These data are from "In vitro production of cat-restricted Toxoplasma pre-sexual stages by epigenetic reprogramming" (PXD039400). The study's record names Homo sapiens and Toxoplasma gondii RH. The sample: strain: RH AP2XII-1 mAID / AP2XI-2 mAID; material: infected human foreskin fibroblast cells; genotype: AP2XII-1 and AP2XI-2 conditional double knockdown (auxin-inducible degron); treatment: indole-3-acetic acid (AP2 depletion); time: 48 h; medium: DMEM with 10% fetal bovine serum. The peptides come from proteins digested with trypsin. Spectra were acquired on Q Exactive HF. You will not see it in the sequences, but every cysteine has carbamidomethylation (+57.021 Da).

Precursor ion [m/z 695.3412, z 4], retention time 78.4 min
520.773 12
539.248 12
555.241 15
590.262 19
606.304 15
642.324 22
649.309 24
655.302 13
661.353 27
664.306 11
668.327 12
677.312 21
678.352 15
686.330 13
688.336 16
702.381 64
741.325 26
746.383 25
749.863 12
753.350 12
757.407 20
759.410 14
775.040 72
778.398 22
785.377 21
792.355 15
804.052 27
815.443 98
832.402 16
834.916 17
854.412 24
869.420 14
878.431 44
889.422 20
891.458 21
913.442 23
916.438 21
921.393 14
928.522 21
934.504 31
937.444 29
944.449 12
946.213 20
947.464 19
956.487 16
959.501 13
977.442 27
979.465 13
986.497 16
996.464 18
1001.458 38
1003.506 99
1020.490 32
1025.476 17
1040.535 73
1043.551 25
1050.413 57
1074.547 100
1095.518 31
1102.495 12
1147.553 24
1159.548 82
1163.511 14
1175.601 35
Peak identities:
555.241,int. PSSPAD
606.304,y12++
649.309,y26++++
661.353,y6
749.863,y15++
775.040,y23+++
785.377,y16++
804.052,y24+++
834.916,y17++
869.420,y18-H2O++
878.431,y18++
1003.506,y10
1020.490,y20++
1074.547,y11
Call: IAPSSPADFHSVAAESHAGEGVGLNTEK (very likely, 90%)
Mods: none
Precursor mass error: +3.6 ppm
Intensity explained: 29%
Backbone bonds with an ion: 12 of 27
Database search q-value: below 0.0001
From protein: [phosphatase 2A protein]-leucine-carboxy methyltransferase (BN1205_059680, B9Q799)
Residues: 233-260
Order taken from the database: I1-A2, P3-S4, P6-D8, F9-H10, A14-S16, G19-V22, G23-K28